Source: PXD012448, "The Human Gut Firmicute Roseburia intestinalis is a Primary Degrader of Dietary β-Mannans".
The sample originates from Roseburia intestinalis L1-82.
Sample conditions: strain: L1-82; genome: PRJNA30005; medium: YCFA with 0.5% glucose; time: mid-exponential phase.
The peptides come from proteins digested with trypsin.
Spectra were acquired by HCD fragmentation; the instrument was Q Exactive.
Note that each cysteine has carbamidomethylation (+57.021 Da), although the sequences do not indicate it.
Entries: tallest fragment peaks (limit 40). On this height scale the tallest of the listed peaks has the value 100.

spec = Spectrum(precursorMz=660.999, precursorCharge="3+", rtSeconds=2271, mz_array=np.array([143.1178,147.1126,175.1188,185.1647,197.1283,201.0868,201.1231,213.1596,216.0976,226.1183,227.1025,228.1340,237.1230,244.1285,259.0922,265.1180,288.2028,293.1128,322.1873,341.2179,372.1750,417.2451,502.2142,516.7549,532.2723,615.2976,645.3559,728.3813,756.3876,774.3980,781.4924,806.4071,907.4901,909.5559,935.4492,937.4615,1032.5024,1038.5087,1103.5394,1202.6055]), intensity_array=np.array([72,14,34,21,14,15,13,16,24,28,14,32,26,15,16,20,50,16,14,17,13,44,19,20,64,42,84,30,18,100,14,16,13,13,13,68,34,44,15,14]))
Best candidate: DKEEILSQTYELDELR [99%]
Calculated mass: 1979.9688 Da | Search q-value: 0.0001 | Source protein: N-carbamoyl-D-amino acid hydrolase (aguB, C7GAK0) | Position in protein: 254-269 | Precursor neutral mass: 1979.975 Da
Peak labels:
y1 175.1188
int. LS 201.1231
int. SQ 216.0976
b2-H2O 226.1183
b2-NH3 227.1025
int. TY-CO 237.1230
b2 244.1285
int. EE 259.0922
int. TY 265.1180
y2 288.2028
int. YE 293.1128
int. EEI 372.1750
y3 417.2451
b4 502.2142
y4 532.2723
b5 615.2976
y5 645.3559
b6 728.3813
y6-H2O 756.3876
y6 774.3980
y7 937.4615
y8 1038.5087